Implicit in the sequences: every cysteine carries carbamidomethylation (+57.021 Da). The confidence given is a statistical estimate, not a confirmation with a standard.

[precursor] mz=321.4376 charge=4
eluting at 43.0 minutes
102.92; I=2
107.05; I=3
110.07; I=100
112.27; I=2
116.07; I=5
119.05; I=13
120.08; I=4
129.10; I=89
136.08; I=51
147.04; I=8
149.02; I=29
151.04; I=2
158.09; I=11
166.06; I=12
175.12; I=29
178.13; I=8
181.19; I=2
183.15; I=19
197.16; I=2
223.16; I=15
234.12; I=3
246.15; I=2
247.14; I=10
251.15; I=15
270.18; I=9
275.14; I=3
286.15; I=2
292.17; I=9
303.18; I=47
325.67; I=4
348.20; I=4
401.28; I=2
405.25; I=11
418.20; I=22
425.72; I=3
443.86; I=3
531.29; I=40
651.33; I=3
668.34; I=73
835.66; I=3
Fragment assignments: 175.12 is y1 +R; 246.15 is y2 +A; 303.18 is y3 +G; 418.20 is y4 +D; 531.29 is y5 +L; 668.34 is y6 +H; 292.17 is b2 +YK; 405.25 is b3 +L; 158.09 is y1-NH3; 286.15 is y3-NH3; 651.33 is y6-NH3; 325.67 is y6-H2O^2; 275.14 is b2-NH3; 223.16 is internal-IH-CO; 251.15 is internal-IH; 348.20 is internal-PIH; 110.07 is H immonium; 136.08 is Y immonium
Shortlist:
  YKLPIHLDGAR [0.99]
Chemical formula: C59H95N17O15; Theoretical neutral mass: 1281.7194 Da; Matched intensity: 65%; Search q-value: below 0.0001; Observed mass: 1281.721 Da; Order not fixed by the main ion series: Y1-K2, P4-I5

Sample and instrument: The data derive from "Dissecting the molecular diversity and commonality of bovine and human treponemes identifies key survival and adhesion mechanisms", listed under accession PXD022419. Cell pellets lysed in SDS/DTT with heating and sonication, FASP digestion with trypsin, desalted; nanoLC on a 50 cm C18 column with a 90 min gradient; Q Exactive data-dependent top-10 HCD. Recorded for this sample: material: cell pellet. For digestion, trypsin was used. The experiment used Q Exactive as its mass spectrometer.